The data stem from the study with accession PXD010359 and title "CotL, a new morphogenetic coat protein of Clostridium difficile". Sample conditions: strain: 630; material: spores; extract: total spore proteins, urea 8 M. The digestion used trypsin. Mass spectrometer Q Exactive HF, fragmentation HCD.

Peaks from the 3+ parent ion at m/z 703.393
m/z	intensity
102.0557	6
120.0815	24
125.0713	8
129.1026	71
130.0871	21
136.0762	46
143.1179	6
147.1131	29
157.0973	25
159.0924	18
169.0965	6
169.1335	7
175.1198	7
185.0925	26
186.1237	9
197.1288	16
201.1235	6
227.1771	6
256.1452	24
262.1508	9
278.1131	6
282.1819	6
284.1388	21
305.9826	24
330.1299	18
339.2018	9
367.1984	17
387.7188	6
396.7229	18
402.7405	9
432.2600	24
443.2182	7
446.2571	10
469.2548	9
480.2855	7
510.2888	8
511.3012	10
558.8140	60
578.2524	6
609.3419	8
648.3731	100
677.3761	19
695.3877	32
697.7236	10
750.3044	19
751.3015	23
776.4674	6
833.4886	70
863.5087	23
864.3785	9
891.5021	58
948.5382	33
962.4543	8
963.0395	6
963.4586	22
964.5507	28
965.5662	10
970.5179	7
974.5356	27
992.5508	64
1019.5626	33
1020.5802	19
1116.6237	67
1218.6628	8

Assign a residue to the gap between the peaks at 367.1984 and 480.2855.
The observed gap, 113.0871, agrees with the residue mass of leucine or isoleucine (L/I), 113.0841.

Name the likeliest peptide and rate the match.
SPIGRPSPVTPWGKPALGYK (99%)

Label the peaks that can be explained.
y1	147.1131
y3	367.1984
y4	480.2855
y6	648.3731
y7	776.4674
y8	833.4886
y9	1019.5626
y9^2	510.2888
y10	1116.6237
y10^2	558.8140
y11^2	609.3419
b2	185.0925
b5	511.3012
b7	695.3877
b8^2	396.7229
b9	891.5021
b9^2	446.2571
b10	992.5508
y1-18	129.1026
y1-17	130.0871
b7-18	677.3761
b8-18^2	387.7188
b10-18	974.5356
a2	157.0973
a9	863.5087
precursor-17^3	697.7236
internal PA	169.0965
internal PV-28	169.1335
internal GK	186.1237
internal PV	197.1288
internal VT	201.1235
internal PW-28	256.1452
internal PAL	282.1819
internal PW	284.1388
internal PALG	339.2018
internal PWGK	469.2548
imm(Y)	136.0762
imm(W)	159.0924